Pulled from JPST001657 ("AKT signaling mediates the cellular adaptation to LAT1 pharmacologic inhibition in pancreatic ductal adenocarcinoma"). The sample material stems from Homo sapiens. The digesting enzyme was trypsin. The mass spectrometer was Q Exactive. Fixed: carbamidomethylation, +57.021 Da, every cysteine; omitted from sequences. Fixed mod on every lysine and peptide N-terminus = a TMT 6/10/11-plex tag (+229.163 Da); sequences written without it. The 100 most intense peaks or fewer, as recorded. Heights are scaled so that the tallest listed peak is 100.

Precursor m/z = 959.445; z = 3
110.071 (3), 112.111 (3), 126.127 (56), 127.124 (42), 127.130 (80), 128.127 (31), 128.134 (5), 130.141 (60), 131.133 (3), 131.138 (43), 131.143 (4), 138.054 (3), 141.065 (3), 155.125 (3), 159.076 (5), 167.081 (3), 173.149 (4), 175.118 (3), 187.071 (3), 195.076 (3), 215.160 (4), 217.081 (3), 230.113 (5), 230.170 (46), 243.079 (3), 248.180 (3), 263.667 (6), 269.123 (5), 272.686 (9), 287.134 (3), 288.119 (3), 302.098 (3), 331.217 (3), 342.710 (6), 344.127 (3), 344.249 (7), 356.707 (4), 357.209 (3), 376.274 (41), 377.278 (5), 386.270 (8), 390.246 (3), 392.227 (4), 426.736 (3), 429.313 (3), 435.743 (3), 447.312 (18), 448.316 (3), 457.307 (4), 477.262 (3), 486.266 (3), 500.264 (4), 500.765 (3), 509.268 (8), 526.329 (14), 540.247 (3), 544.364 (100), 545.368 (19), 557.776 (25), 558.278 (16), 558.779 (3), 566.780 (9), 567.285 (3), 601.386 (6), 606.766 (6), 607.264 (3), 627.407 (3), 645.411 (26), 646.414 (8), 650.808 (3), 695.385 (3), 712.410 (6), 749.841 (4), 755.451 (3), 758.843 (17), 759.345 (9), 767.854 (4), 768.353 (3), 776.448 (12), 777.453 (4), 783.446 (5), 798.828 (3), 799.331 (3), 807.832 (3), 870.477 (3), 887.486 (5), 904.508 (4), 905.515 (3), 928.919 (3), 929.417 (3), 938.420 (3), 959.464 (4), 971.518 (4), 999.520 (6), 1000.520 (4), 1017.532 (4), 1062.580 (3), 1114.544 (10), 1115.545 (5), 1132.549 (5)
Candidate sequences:
1) RASWASEN(deam)GET(ph)DAEGTQMTPAK (prob. 90%)
Modifications: deamidation on N8 and phosphorylation on T11 | Molecular formula: C111[13C]8H189N30[15N]2O46PS | Theoretical neutral mass: 2875.3101 Da | Matched intensity: 88% | Cleavages seen: 12 of 21 | From protein: General transcription factor 3C polypeptide 1 (GTF3C1, Q12789) | Position in protein: 1863-1884 | Measured neutral mass: 2875.313 Da
Fragment ions: [(126.127, "reporter ion"), (127.124, "reporter ion"), (127.130, "reporter ion"), (128.127, "reporter ion"), (128.134, "reporter ion"), (130.141, "reporter ion"), (131.133, "reporter ion"), (131.138, "reporter ion"), (131.143, "reporter ion"), (141.065, "int AS-H2O"), (159.076, "int AS"), (187.071, "int GE"), (217.081, "int SE"), (230.113, "int TQ"), (230.170, "cleaved tag"), (263.667, "b3-H2O++"), (269.123, "int GTQ-H2O"), (272.686, "y3++"), (287.134, "int GTQ"), (288.119, "int ASE"), (302.098, "int EN(deam)G"), (356.707, "b4-H2O++"), (357.209, "b4-H2O++ 13C"), (376.274, "y1"), (377.278, "y1 13C"), (386.270, "b1"), (392.227, "b5-H2O++"), (429.313, "a2"), (435.743, "b6-H2O++"), (447.312, "y2"), (448.316, "y2 13C"), (457.307, "b2"), (500.264, "b7-H2O++"), (500.765, "b7-H2O++ 13C"), (509.268, "b7++"), (526.329, "b3-H2O"), (544.364, "y3"), (545.368, "y3 13C"), (557.776, "b8-H2O++"), (558.278, "b8-H2O++ 13C"), (558.779, "b8-H2O++ 13C2"), (566.780, "b8++"), (567.285, "b8++ 13C"), (627.407, "y4-H2O"), (645.411, "y4"), (646.414, "y4 13C"), (650.808, "b10-H2O++"), (712.410, "b4-H2O"), (758.843, "b12-H3PO4++"), (759.345, "b12-H3PO4++ 13C"), (776.448, "y5"), (777.453, "y5 13C"), (783.446, "b5-H2O"), (798.828, "b12-H2O++"), (799.331, "b12-H2O++ 13C"), (807.832, "b12++"), (870.477, "b6-H2O"), (887.486, "y6-NH3"), (904.508, "y6"), (905.515, "y6 13C"), (999.520, "b7-H2O"), (1000.520, "b7-H2O 13C"), (1017.532, "b7"), (1062.580, "y8"), (1114.544, "b8-H2O"), (1115.545, "b8-H2O 13C"), (1132.549, "b8")]